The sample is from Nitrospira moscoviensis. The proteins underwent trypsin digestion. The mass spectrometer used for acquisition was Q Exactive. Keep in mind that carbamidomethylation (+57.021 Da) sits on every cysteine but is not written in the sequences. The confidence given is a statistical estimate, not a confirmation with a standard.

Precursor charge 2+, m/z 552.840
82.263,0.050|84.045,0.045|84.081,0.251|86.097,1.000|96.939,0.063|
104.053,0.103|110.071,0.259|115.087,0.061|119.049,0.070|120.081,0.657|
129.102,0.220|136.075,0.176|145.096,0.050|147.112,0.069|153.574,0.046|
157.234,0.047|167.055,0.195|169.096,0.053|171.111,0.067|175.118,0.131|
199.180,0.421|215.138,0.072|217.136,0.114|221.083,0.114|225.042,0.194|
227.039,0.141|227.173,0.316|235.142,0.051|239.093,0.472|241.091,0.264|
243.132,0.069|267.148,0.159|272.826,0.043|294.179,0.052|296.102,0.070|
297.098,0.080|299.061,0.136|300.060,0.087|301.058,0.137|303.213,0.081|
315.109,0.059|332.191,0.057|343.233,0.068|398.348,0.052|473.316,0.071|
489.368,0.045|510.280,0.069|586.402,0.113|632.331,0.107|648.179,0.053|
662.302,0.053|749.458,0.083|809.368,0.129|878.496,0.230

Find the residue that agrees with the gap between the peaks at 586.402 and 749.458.
The distance between the peaks is 163.056, which fits the residue mass of tyrosine (Y), 163.063.

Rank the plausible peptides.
{"ILEYLAVRK": "confident"}

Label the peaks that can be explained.
imm(E-H2O) at 84.045, imm(K-NH3) at 84.081, imm(L/I) at 86.097, y1-H2O at 129.102, imm(Y) at 136.075, y1 at 147.112, a2 at 199.180, b2 at 227.173, y2 at 303.213, y4 at 473.316, y5 at 586.402, y6 at 749.458, y7 at 878.496

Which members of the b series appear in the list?
b2.

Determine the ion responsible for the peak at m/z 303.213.
m/z 303.213 is y2: the last 2 residues (RK), charge 1+.